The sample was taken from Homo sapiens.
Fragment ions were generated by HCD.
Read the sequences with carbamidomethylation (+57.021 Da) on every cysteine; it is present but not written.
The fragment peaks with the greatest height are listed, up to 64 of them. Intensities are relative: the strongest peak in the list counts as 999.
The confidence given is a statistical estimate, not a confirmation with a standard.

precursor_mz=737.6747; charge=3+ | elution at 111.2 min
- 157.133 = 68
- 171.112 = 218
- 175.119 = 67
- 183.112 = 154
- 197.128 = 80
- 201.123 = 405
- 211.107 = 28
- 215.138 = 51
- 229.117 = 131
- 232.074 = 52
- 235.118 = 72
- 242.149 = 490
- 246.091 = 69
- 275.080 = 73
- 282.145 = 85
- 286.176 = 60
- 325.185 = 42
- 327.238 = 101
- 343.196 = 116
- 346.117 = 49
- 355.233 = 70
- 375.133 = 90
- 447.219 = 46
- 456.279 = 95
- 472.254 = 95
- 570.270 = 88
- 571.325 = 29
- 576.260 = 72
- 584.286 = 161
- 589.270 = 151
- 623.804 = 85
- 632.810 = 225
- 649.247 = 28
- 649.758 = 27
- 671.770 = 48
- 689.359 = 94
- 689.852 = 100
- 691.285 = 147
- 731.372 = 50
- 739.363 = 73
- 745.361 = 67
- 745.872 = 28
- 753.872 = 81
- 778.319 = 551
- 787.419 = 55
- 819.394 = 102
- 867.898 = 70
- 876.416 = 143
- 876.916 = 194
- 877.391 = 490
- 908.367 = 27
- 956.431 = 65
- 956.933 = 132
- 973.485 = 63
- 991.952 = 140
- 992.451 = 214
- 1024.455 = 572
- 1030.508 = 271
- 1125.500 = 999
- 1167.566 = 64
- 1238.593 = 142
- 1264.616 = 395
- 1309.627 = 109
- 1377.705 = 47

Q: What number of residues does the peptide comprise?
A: Peptide length = 19 residues.

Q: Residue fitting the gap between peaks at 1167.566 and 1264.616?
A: A difference of 97.050 is observed; it matches proline (P), residue mass 97.053.

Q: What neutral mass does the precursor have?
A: 2210.002 Da [(m/z − 1.00728) × 3].

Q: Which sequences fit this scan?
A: EVACNMELPHGGEGWQQLR
Reliability: very strong

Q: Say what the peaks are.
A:
y1	175.119
a2	201.123
b2-18	211.107
b2	229.117
b3-18	282.145
internal ACN	346.117
internal NME	375.133
y10^2	584.286
y11-18^2	623.804
y11^2	632.810
y12^2	689.359
y13-17^2	745.361
y13^2	753.872
y6	787.419
y14^2	819.394
y15-17^2	867.898
y15^2	876.416
y15^2+i	876.916
y16^2	956.431
y16^2+i	956.933
y8	973.485
y17^2	991.952
y17^2+i	992.451
y9	1030.508
y10	1167.566
y11	1264.616
y12	1377.705

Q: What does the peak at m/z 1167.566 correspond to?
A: You are looking at y10 at m/z 1167.566, which corresponds to the last 10 residues (HGGEGWQQLR), charge 1+.